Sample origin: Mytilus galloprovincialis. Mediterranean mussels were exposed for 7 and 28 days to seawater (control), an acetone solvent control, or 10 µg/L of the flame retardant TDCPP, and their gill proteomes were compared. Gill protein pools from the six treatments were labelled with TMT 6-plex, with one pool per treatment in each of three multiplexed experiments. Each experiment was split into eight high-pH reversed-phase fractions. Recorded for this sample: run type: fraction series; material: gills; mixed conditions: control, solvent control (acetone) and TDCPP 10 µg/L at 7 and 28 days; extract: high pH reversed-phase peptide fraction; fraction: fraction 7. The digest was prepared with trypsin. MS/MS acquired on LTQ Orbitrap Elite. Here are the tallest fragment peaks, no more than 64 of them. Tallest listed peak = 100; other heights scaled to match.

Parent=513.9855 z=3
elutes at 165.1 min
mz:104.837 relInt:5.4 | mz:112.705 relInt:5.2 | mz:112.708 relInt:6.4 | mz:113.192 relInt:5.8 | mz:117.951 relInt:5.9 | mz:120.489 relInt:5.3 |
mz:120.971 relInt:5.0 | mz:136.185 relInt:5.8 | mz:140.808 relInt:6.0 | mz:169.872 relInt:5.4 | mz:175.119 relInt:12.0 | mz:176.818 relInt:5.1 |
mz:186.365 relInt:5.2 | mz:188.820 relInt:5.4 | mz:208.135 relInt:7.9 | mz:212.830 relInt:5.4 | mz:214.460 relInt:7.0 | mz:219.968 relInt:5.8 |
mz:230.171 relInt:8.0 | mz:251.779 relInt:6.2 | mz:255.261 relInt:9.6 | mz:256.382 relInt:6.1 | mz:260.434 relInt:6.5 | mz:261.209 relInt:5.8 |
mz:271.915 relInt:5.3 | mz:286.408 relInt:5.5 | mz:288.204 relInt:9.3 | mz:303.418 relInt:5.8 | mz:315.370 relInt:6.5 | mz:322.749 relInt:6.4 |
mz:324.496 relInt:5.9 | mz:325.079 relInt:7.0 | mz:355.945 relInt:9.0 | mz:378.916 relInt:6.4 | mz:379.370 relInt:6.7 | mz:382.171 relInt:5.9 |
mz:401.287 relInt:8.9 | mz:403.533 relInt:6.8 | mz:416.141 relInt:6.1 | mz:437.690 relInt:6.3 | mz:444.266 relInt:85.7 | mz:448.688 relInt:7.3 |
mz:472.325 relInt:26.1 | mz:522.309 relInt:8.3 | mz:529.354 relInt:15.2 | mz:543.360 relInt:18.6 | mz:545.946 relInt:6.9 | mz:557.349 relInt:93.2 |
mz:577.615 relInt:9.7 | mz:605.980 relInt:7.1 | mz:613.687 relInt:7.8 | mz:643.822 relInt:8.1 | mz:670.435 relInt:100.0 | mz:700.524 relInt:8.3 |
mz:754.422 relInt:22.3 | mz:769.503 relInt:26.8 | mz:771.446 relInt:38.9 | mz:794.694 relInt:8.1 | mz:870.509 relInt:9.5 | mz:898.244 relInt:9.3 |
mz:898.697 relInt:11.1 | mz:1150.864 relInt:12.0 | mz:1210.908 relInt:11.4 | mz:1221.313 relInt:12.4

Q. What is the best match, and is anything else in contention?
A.
* (+229.16)-VDLLVNNAAIIR | 0.99

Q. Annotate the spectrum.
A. b4 at 670.44; b3 at 557.35; b2 at 444.27; y7 at 771.45; b5 at 769.50; y4 at 472.33; y7-NH3 at 754.42; y5 at 543.36; a3 at 529.35; y1 at 175.12; y8 at 870.51; y2 at 288.20; y3 at 401.29; whole tag at 230.17

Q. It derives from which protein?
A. L-xylulose reductase (MGAL_10B008410, A0A8B6DA65), residues 55 to 66 (not unique: other genes encoding it, 1).